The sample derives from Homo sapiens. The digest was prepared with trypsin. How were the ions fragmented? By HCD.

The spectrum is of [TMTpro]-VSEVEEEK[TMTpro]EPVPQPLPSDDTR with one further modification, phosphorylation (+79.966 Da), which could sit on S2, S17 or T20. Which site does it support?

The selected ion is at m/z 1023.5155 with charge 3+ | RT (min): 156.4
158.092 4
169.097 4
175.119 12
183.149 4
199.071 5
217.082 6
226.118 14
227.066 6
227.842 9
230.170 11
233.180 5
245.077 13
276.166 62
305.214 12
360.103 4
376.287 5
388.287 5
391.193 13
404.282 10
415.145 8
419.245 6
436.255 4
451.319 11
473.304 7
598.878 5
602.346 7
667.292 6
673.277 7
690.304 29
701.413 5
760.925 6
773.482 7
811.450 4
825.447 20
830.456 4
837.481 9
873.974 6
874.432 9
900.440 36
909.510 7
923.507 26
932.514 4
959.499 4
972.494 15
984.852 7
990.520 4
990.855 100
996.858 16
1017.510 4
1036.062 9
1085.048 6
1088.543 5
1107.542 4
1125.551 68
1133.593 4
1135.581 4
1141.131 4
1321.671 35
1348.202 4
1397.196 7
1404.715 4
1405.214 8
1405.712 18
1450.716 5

The site is S2: [TMTpro]-VS[Phospho]EVEEEK[TMTpro]EPVPQPLPSDDTR. Agreement with y8 at 900.440, y10 at 1125.551 and y12 at 1321.671 is found for S2 but not for S17. Evidence: y2 at 276.166, y8 at 900.440 and y10 at 1125.551. Fits S2. Does not fit T20.

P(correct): 99%
Peak annotations:
158.092,y1-17
175.119,y1
199.071,int DT-18
217.082,int DT
226.118,int PQ
276.166,y2
305.214,whole tag
376.287,a1
391.193,y3
404.282,b1
415.145,int PSDD
436.255,int PQPL
473.304,b2-98
602.346,b3-98
673.277,y6-17
690.304,y6
701.413,b4-98
760.925,b8-98^2
825.447,b9-98^2
830.456,b5-98
873.974,b10-98^2
874.432,b9^2
900.440,y8
923.507,b11-98^2
959.499,b6-98
972.494,b11^2
990.855,precursor-98^3
1017.510,precursor-18^3
1036.062,b13-98^2
1085.048,b13^2
1088.543,b7-98
1107.542,y10-18
1125.551,y10
1135.581,y17^2
1141.131,b15-98^2
1321.671,y12
1348.202,b19-98^2
1397.196,b19^2
1450.716,y13